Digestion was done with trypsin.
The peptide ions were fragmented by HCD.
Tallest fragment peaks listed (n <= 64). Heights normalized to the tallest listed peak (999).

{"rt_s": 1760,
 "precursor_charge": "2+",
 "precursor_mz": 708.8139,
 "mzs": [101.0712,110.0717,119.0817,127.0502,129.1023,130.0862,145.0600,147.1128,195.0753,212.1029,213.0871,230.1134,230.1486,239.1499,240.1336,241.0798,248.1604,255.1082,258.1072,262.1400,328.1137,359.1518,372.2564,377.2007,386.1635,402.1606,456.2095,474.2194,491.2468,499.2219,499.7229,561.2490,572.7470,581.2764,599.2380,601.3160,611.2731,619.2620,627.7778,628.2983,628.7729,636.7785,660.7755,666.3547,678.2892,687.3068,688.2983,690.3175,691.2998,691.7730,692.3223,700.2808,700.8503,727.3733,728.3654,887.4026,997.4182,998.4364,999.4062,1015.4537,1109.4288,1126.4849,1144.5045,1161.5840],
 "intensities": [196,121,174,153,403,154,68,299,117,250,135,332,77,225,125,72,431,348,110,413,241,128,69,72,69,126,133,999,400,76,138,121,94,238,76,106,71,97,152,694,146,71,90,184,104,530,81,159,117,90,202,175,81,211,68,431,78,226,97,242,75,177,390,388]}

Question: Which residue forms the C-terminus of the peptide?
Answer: K (lysine).

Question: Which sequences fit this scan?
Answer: [Carbamyl]-TQEQC[Carbamidomethyl]VHNETK
Confidence: 0.99
Also possible: none in contention

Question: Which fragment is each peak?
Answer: 101.0712 -> immonium Q, 110.0717 -> immonium H, 129.1023 -> y1-H2O, 130.0862 -> y1-NH3, 145.0600 -> b1, 147.1128 -> y1, 230.1134 -> internal QE-CO, 230.1486 -> y2-H2O, 248.1604 -> y2, 255.1082 -> b2-H2O, 258.1072 -> internal QE, 377.2007 -> y3, 386.1635 -> internal QEQ, 402.1606 -> b3, 474.2194 -> y4-NH3, 491.2468 -> y4, 499.2219 -> y8-H2O++, 499.7229 -> y8-NH3++, 572.7470 -> y9++, 611.2731 -> y5-NH3, 627.7778 -> y10-H2O++, 628.2983 -> y5, 636.7785 -> y10++, 727.3733 -> y6, 887.4026 -> y7, 998.4364 -> y8-NH3, 1015.4537 -> y8, 1126.4849 -> y9-H2O, 1144.5045 -> y9

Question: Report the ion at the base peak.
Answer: The identity of the m/z 474.2194 peak is y4-NH3: the last 4 residues (NETK), charge 1+ after loss of ammonia.

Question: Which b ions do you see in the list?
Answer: b1 and b3.

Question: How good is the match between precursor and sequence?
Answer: We calculate m/z 708.8122, so the error is +2.3 ppm.